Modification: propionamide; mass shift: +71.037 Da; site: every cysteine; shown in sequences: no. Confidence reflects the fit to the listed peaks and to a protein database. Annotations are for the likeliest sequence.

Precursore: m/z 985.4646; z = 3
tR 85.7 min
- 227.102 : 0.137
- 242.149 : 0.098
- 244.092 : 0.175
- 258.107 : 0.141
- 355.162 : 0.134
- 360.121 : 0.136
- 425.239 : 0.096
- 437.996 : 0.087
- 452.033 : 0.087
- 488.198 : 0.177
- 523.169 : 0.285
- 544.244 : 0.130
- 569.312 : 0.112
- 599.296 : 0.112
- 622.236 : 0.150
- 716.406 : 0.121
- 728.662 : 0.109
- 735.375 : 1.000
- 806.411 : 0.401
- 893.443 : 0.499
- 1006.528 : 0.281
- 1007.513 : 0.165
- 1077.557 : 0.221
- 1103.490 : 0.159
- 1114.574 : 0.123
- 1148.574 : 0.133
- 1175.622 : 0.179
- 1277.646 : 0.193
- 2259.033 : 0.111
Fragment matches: 227.102 internal PE, 242.149 internal QL, 244.092 internal DQ, 523.169 b4, 622.236 b5, 735.375 y7, 806.411 y8, 893.443 y9, 1006.528 y10, 1077.557 y11, 1277.646 y13
Suggested sequence: DDYEVSCPELDQLVEAALSAPGVYGSR (90%)
Modified residues: only the fixed ones | Elemental formula: C127H196N32O47S | Calculated monoisotopic mass: 2953.3651 Da | Precursor mass error: +2.3 ppm | Bond coverage: 8 of 26 | Organism: Bos taurus | Residues the ladder does not order: D1-E4, S6-V14, E15-A16, P21-R27

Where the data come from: Species of origin: Bos taurus. Experimental condition: strain: German Holstein; material: kidney cortex and medulla; medium: total mixed ration, 15% crude protein. Peptides were produced with trypsin as the protease. Acquired on Q Exactive HF.